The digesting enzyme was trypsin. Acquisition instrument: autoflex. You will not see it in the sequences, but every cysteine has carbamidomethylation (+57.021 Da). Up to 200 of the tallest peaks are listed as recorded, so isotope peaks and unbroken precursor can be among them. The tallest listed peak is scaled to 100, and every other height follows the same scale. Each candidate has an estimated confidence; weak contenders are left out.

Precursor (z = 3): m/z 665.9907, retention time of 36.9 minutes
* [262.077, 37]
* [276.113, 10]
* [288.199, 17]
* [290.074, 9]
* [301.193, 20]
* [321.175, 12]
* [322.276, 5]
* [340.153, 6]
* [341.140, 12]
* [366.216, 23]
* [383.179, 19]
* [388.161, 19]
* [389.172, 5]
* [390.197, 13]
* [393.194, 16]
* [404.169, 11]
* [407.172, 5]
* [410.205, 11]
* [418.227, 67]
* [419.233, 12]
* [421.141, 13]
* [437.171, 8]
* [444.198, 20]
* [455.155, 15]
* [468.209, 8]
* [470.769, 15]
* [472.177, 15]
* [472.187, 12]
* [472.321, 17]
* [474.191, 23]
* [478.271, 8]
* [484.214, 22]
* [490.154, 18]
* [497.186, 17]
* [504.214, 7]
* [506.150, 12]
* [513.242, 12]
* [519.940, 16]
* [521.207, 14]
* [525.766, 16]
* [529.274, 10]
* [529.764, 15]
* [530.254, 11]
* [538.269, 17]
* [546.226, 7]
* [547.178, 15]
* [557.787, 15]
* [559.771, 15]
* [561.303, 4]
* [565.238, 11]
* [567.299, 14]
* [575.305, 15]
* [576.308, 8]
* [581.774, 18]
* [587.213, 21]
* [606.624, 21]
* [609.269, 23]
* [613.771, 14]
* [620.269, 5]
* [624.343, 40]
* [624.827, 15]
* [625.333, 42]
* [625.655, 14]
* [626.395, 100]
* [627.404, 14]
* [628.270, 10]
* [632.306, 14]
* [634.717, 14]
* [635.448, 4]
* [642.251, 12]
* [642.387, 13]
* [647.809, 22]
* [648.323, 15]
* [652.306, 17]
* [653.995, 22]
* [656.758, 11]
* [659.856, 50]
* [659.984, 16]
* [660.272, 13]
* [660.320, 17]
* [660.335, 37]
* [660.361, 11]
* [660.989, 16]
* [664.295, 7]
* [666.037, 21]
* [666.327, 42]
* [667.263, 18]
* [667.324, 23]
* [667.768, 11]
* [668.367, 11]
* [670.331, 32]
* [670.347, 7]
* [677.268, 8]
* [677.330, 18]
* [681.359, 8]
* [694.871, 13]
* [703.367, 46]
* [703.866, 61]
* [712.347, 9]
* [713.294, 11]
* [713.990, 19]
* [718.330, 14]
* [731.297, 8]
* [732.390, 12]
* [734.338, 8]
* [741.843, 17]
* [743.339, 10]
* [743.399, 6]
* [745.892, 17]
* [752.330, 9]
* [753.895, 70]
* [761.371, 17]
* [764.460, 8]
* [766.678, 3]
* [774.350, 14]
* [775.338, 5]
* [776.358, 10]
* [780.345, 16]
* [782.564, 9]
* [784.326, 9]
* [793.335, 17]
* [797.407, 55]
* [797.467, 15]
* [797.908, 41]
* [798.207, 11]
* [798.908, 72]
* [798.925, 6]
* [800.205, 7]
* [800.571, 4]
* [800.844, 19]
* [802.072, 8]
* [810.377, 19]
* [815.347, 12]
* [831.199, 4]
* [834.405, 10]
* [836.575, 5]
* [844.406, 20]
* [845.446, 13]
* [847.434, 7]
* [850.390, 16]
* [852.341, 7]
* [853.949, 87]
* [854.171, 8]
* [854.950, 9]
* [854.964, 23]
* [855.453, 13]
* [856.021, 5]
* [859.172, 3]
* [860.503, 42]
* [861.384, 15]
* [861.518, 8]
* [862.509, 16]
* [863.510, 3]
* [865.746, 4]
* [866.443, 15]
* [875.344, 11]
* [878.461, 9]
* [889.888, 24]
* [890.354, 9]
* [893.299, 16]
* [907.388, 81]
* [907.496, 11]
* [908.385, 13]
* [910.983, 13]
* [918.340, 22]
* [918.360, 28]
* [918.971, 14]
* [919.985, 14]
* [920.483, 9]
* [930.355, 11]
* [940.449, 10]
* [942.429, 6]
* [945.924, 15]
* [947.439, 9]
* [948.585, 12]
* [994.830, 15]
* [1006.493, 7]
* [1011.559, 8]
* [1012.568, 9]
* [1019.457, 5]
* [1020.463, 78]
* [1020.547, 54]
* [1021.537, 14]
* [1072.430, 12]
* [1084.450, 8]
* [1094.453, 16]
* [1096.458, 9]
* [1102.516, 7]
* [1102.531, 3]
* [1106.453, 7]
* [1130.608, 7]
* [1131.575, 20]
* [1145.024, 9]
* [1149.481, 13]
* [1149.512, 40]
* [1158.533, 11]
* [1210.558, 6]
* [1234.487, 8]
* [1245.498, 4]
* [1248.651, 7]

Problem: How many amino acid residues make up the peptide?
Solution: Number of residues: 17.

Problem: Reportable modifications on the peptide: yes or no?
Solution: Negative.

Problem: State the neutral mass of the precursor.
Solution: Applying (m/z − 1.00728) × 3 yields 1994.950 Da.

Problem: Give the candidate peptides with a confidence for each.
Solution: CELSTSAVQCPHPQILR
Assignment confidence: 0.99

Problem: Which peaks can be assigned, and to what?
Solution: 288.199 (y2), 290.074 (b2), 388.161 (internal-VQC), 472.187 (b4-H2O), 624.343 (y10++), 626.395 (y5), 627.404 (y5 isotope), 659.856 (y11++), 659.984 (precursor-H2O+++), 660.272 (b6-H2O), 660.320 (precursor-H2O+++ isotope), 677.268 (b12-NH3++), 703.367 (y12++), 703.866 (y12++ isotope), 731.297 (b7-H2O), 753.895 (y13++), 797.407 (y14++), 797.908 (y14++ isotope), 845.446 (y15-NH3++), 853.949 (y15++), 860.503 (y7), 1020.547 (y8), 1131.575 (y9-NH3)